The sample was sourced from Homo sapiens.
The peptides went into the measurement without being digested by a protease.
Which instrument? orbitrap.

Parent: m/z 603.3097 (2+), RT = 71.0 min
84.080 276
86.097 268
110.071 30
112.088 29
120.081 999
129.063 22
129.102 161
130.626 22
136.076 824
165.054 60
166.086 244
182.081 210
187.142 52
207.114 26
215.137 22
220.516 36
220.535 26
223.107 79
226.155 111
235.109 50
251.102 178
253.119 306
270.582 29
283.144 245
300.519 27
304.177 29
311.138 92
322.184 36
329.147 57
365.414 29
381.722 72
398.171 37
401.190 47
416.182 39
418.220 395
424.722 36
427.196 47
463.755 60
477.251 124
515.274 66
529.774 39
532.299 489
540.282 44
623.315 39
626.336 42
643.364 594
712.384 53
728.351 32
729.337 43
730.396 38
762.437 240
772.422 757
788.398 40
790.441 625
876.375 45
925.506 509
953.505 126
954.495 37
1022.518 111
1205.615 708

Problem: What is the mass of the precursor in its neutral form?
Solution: Mass (neutral) 1204.605 Da, computed as (m/z − 1.00728) × 2.

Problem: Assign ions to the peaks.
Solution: 84.080 (imm K-NH3) | 112.088 (imm R-NH3) | 120.081 (imm F) | 136.076 (imm Y) | 166.086 (y1) | 223.107 (YS-CO internal) | 226.155 (PK internal) | 235.109 (y2-H2O) | 251.102 (YS internal) | 253.119 (y2) | 283.144 (FY-CO internal) | 304.177 (b2) | 311.138 (FY internal) | 322.184 (b5(2+)) | 398.171 (y3-H2O) | 401.190 (b3-NH3) | 416.182 (y3) | 418.220 (b3) | 477.251 (b7(2+)) | 515.274 (b4) | 623.315 (PKFYS internal) | 626.336 (b5-NH3) | 643.364 (b5) | 762.437 (a6) | 772.422 (b6-H2O) | 788.398 (y6) | 790.441 (b6) | 925.506 (a7) | 953.505 (b7) | 1022.518 (b8-H2O) | 1205.615 (p)

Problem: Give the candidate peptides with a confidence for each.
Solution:
* RFNPKFYSF (prob. 0.99)

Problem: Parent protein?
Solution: Protein phosphatase 1E (PPM1E, Q8WY54), residues 682 to 690.

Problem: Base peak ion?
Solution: Ion: imm F. m/z: 120.081. Corresponds to the immonium ion of phenylalanine.

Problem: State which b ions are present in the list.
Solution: b2, b3, b4, b5, b6 and b7.

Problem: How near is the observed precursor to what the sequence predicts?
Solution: We calculate m/z 603.3087, so the error is +1.6 ppm.